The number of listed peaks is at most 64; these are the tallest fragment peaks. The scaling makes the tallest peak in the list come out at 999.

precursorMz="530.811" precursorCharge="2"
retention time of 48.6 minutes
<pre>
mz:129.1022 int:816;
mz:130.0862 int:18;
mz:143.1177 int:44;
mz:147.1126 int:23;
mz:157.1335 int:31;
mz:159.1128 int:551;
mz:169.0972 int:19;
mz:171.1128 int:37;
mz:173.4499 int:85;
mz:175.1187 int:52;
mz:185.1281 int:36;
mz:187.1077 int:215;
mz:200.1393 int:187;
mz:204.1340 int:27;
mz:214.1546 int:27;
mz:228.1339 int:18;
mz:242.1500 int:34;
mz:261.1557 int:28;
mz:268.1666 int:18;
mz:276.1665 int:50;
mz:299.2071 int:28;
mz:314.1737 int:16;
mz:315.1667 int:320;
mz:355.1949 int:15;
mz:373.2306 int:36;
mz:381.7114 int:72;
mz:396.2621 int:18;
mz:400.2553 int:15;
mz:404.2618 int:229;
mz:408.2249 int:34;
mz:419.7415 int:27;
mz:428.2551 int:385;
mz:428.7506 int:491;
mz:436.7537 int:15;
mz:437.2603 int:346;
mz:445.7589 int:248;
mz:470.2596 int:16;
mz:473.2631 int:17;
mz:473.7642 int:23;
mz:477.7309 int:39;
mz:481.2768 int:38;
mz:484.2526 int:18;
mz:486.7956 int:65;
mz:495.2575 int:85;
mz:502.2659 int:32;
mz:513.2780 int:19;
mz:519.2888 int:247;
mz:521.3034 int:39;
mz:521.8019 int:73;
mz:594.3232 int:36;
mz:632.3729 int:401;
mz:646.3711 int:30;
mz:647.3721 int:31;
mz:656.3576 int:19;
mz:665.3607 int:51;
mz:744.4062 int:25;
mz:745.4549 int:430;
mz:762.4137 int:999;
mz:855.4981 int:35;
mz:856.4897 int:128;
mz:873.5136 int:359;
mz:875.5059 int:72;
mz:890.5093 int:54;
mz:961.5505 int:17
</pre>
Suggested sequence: VAKPAVSFGGK
Estimated confidence: 99%
PTMs: none | Molecular formula: C49H81N13O13 | Calculated mass: 1059.6077 Da | Matched intensity: 38% | Measured neutral mass: 1059.607 Da
Annotated peaks:
<pre>
mz:129.1022 int:816 (y1-H2O);
mz:130.0862 int:18 (y1-NH3);
mz:143.1177 int:44 (a2);
mz:147.1126 int:23 (y1);
mz:157.1335 int:31 (?);
mz:159.1128 int:551 (?);
mz:169.0972 int:19 (?);
mz:171.1128 int:37 (b2);
mz:173.4499 int:85 (?);
mz:175.1187 int:52 (?);
mz:185.1281 int:36 (?);
mz:187.1077 int:215 (y2-NH3);
mz:200.1393 int:187 (?);
mz:204.1340 int:27 (y2);
mz:214.1546 int:27 (?);
mz:228.1339 int:18 (?);
mz:242.1500 int:34 (?);
mz:261.1557 int:28 (y3);
mz:268.1666 int:18 (internal PAV);
mz:276.1665 int:50 (?);
mz:299.2071 int:28 (b3);
mz:314.1737 int:16 (?);
mz:315.1667 int:320 (?);
mz:355.1949 int:15 (internal PAVS);
mz:373.2306 int:36 (?);
mz:381.7114 int:72 (y8²⁺);
mz:396.2621 int:18 (b4);
mz:400.2553 int:15 (?);
mz:404.2618 int:229 (?);
mz:408.2249 int:34 (y4);
mz:419.7415 int:27 (?);
mz:428.2551 int:385 (?);
mz:428.7506 int:491 (?);
mz:436.7537 int:15 (y9-H2O²⁺);
mz:437.2603 int:346 (?);
mz:445.7589 int:248 (y9²⁺);
mz:470.2596 int:16 (?);
mz:473.2631 int:17 (?);
mz:473.7642 int:23 (?);
mz:477.7309 int:39 (?);
mz:481.2768 int:38 (y10²⁺);
mz:484.2526 int:18 (?);
mz:486.7956 int:65 (?);
mz:495.2575 int:85 (y5);
mz:502.2659 int:32 (internal PAVSF);
mz:513.2780 int:19 (?);
mz:519.2888 int:247 (?);
mz:521.3034 int:39 (?);
mz:521.8019 int:73 (p-H2O²⁺);
mz:594.3232 int:36 (y6);
mz:632.3729 int:401 (?);
mz:646.3711 int:30 (?);
mz:647.3721 int:31 (?);
mz:656.3576 int:19 (?);
mz:665.3607 int:51 (y7);
mz:744.4062 int:25 (y8-H2O);
mz:745.4549 int:430 (?);
mz:762.4137 int:999 (y8);
mz:855.4981 int:35 (?);
mz:856.4897 int:128 (?);
mz:873.5136 int:359 (?);
mz:875.5059 int:72 (?);
mz:890.5093 int:54 (y9);
mz:961.5505 int:17 (y10)
</pre>
Further peaks fit a co-eluting peptide: SVQLLDKTR [z=2] - y1 175.1187, y2 276.1665, b3 315.1667, y3 404.2618, y4 519.2888, y5 632.3729, b6 656.3576, y6 745.4549, y7 873.5136

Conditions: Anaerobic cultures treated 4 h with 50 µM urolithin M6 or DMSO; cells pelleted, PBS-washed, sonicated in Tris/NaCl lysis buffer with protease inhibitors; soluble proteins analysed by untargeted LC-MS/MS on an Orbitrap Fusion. Sample conditions: material: cell lysate; treatment: vehicle (DMSO); time: 4 h. The proteins underwent trypsin digestion. MS instrument: Orbitrap Fusion.